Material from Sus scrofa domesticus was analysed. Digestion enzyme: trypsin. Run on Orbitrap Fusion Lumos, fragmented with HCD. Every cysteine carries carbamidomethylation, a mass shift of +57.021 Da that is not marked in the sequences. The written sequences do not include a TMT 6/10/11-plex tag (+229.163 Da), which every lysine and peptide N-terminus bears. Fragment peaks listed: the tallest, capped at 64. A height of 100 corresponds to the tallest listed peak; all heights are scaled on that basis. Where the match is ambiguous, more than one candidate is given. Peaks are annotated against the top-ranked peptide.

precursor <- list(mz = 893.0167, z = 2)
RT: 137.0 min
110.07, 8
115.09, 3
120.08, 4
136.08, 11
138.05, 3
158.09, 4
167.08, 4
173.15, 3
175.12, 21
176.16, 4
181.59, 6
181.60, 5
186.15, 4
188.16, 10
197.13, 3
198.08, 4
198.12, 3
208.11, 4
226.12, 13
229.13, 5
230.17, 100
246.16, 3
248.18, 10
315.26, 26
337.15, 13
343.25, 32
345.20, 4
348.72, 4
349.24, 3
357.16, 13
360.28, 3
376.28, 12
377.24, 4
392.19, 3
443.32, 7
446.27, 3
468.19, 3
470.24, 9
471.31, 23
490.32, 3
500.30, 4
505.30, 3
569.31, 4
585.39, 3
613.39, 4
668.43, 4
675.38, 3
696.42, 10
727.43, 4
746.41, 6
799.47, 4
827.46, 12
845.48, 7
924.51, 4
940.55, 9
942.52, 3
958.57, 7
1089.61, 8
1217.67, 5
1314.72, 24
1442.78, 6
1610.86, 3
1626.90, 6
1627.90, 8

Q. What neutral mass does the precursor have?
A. 1784.019 Da [(m/z − 1.00728) × 2].

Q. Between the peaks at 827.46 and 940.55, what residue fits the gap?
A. Here the gap is 113.09, a match for leucine or isoleucine (L/I) with its residue mass of 113.08.

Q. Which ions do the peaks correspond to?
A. 158.09 -> y1-NH3, 175.12 -> y1, 198.12 -> int(QP-CO), 226.12 -> int(QP), 229.13 -> y2-NH3, 230.17 -> intact tag, 246.16 -> y2, 315.26 -> a1, 343.25 -> b1, 357.16 -> int(PQM), 443.32 -> a2, 446.27 -> y4, 470.24 -> int(PQML), 471.31 -> b2, 569.31 -> int(PQMLV), 668.43 -> a4, 675.38 -> y7, 696.42 -> b4, 746.41 -> y8, 799.47 -> a5, 827.46 -> b5, 845.48 -> y9, 940.55 -> b6, 958.57 -> y10, 1089.61 -> y11, 1217.67 -> y12, 1314.72 -> y13, 1442.78 -> y14

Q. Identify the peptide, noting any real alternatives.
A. IQPQMLVAGATSIAR
Assignment confidence: 99%

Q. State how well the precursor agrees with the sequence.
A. The error is +0.4 ppm, given a calculated m/z of 893.0163.

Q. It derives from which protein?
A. Vinculin (VCL, P26234), residues 745 to 759 (other genes whose proteins hold it: 4).